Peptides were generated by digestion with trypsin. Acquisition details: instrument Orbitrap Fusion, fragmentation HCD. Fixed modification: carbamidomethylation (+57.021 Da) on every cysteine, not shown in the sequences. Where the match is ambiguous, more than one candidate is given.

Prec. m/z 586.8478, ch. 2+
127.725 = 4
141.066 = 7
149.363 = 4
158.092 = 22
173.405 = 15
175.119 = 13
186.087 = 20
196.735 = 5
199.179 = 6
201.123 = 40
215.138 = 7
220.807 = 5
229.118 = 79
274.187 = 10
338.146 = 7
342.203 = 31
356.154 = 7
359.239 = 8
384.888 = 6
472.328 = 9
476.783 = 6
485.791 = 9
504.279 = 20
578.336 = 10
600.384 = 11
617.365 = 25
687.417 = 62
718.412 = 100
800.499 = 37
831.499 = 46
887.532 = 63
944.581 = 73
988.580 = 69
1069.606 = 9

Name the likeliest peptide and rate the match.
VELLTITEVR
Assignment confidence: 99%

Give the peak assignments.
175.119 = y1; 274.187 = y2; 504.279 = y4; 617.365 = y5; 718.412 = y6; 831.499 = y7; 944.581 = y8; 229.118 = b2; 342.203 = b3; 158.092 = y1-NH3; 201.123 = a2; 578.336 = prec-NH3++; 215.138 = internal LT
Apparently also in the isolation window: NATSLSQLALR (2+), giving 186.087 = b2; 359.239 = y3; 472.328 = y4; 600.384 = y5; 687.417 = y6; 800.499 = y7; 887.532 = y8; 988.580 = y9